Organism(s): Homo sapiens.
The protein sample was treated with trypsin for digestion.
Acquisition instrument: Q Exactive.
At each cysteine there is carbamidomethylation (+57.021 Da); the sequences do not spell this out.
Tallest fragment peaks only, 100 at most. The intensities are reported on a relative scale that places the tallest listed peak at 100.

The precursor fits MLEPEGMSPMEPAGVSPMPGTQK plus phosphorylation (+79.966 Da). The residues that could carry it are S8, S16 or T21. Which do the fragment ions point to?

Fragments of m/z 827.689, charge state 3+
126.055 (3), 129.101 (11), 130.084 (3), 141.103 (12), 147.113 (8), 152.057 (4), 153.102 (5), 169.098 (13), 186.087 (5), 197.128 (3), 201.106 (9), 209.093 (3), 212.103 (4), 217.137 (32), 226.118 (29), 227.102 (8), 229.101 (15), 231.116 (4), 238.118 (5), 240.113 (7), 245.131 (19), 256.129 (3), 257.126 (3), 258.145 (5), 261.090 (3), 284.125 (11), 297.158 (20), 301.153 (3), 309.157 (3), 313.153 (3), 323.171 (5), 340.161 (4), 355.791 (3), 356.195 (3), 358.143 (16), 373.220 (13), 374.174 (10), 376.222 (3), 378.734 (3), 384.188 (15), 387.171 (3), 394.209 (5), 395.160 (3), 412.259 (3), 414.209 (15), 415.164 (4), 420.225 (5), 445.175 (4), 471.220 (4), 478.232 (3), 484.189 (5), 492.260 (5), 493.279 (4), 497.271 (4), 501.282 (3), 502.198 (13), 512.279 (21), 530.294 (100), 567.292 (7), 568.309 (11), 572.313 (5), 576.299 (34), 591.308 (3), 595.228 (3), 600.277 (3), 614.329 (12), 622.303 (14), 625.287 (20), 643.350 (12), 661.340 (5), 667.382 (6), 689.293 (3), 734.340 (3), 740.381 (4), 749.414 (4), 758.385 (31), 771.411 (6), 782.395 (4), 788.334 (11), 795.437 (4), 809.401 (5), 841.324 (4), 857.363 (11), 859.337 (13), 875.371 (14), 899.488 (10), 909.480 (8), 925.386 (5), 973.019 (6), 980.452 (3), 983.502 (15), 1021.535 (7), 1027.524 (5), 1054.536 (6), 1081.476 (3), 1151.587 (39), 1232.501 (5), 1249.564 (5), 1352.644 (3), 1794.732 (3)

What is seen for y5 at 530.294, y6 at 661.340 and y7 at 758.385 fits S16 and does not fit T21. The fragment evidence, y12++ at 625.287, b8 at 875.371 and y8 at 925.386, agrees with S16 but not with S8. site: S16 | peptide: MLEPEGMSPMEPAGVS[Phospho]PMPGTQK.

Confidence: high, 99%
Labelled peaks:
* 147.113 = y1
* 376.222 = y3
* 530.294 = y5
* 661.340 = y6
* 758.385 = y7
* 925.386 = y8
* 1081.476 = y10
* 1249.564 = y12
* 625.287 = y12++
* 245.131 = b2
* 374.174 = b3
* 471.220 = b4
* 600.277 = b5
* 788.334 = b7
* 875.371 = b8
* 1232.501 = b11
* 129.101 = y1-H2O
* 130.084 = y1-NH3
* 258.145 = y2-NH3
* 512.279 = y5-H2O
* 740.381 = y7-H2O
* 414.209 = y8-H3PO4++
* 983.502 = y10-H3PO4
* 492.260 = y10-H3PO4++
* 1054.536 = y11-H3PO4
* 1151.587 = y12-H3PO4
* 576.299 = y12-H3PO4++
* 857.363 = b8-H2O
* 217.137 = a2
* 141.103 = int(PA-CO)
* 169.098 = int(PA)
* 201.106 = int(PM-CO)
* 209.093 = int(EP-H2O)
* 226.118 = int(PAG)
* 227.102 = int(EP)
* 229.101 = int(PM)
* 238.118 = int(PGT-H2O)
* 256.129 = int(PGT)
* 261.090 = int(ME)
* 284.125 = int(PEG)
* 358.143 = int(PME)
* 384.188 = int(PGTQ)
* 387.171 = int(MPGT)
* 415.164 = int(PEGM)
* 445.175 = int(SPME)
* 502.198 = int(PEGMS)